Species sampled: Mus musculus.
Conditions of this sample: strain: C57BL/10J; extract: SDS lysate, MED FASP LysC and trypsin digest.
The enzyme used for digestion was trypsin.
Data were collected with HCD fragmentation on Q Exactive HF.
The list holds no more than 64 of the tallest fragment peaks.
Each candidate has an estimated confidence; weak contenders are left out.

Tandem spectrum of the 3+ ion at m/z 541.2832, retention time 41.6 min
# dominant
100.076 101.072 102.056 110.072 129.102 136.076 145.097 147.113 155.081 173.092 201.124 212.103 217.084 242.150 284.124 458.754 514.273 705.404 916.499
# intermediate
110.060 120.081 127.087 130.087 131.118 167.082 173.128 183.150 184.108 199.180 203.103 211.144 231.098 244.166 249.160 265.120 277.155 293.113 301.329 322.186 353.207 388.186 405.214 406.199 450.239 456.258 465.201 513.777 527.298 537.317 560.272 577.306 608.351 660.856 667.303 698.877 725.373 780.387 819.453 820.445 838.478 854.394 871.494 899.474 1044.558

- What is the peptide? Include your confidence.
  ATEYLQPNPAYRAK, 0.99

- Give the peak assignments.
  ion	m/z
y1+ +K	147.113
y4+ +YRA	537.317
y5+ +A	608.351
y6+ +P	705.404
y6++	353.207
y7+ +N	819.453
y8+ +P	916.499
y8++	458.754
y9+ +Q	1044.558
y11++ +YL	660.856
y12++ +E	725.373
b2+ +AT	173.092
b4+ +EY	465.201
y1-H2O+	129.102
y1-NH3+	130.087
y2-NH3+	201.124
y8-NH3+	899.474
y8-NH3++	450.239
y9-NH3++	514.273
b2-H2O+	155.081
b3-H2O+	284.124
b5-H2O+	560.272
a2+	145.097
internal-PN-CO	184.108
internal-TE-CO	203.103
internal-PN	212.103
internal-TE	231.098
internal-LQ	242.150
internal-YL-CO	249.160
internal-EY-CO	265.120
internal-YL	277.155
internal-EY	293.113
internal-EYL-H2O	388.186
internal-YLQ	405.214
internal-EYL	406.199
imm. Q	101.072
imm. E	102.056
imm. Y	136.076

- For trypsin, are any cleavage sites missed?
  Uncut after R12; total 1.

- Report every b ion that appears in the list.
  b2 and b4.

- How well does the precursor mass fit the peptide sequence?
  Computed m/z 541.2826, giving +1.1 ppm error.